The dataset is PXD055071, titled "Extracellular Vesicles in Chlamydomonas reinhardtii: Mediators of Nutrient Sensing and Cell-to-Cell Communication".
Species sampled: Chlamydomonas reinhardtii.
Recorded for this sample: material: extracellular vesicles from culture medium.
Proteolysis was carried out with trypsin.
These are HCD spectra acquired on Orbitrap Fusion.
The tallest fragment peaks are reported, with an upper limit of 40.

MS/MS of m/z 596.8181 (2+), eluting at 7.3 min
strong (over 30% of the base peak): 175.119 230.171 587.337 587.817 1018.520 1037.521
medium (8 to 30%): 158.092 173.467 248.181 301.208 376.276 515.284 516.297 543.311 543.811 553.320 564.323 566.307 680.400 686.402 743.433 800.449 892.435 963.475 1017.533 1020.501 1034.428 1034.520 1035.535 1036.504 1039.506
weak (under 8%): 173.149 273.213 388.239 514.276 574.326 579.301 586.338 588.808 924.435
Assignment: [+229.1629]-ASQAVGGW[+31.9898]R
P(correct): 90%
Modified residues: a TMT 6/10/11-plex tag on the N-terminus and dioxidation on W8; Formula: C48[13C]4H82N15[15N]O16; Calculated mass: 1191.6199 Da; Matched intensity: 48%; Backbone bonds with an ion: 8 of 8; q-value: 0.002; Taxon: Chlamydomonas reinhardtii; Measured neutral mass: 1191.622 Da; Order not fixed by the main ion series: none
Ion assignments: 158.092 [y1-NH3], 175.119 [y1], 230.171 [cleaved tag], 273.213 [a1], 301.208 [b1], 388.239 [b2], 516.297 [b3], 587.337 [b4], 587.817 [prec-H2O^2], 686.402 [b5], 743.433 [b6], 800.449 [b7], 892.435 [y8], 1018.520 [b8]